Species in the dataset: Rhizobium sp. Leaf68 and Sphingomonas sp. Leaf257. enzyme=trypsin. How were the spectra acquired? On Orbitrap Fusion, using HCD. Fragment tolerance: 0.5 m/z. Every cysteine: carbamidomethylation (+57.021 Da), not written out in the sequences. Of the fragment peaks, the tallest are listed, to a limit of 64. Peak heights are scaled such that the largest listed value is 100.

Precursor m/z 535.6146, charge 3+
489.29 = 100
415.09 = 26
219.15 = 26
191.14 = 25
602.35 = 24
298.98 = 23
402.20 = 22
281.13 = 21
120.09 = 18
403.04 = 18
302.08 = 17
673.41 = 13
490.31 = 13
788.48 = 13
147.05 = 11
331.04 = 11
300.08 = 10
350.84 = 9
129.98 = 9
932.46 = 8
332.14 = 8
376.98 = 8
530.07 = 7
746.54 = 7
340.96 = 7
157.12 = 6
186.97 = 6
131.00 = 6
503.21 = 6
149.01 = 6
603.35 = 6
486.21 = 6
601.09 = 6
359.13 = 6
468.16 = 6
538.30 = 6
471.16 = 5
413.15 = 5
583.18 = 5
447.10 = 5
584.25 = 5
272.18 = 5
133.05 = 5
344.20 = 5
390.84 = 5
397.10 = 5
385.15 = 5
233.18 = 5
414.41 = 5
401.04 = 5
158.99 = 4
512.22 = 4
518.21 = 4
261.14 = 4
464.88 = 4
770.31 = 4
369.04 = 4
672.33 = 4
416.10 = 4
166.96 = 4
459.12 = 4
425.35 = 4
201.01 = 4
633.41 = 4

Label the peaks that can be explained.
120.09 [F immonium], 191.14 [a2], 219.15 [b2], 402.20 [y4], 489.29 [y5], 518.21 [b5], 602.35 [y6], 603.35 [y6 iso1], 633.41 [b6], 673.41 [y7], 788.48 [y8], 932.46 [b9]

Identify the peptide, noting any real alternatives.
AFIADDLADALSAVRG (99%)

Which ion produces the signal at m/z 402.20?
m/z 402.20 corresponds to y4, i.e. the last 4 residues (AVRG), charge 1+.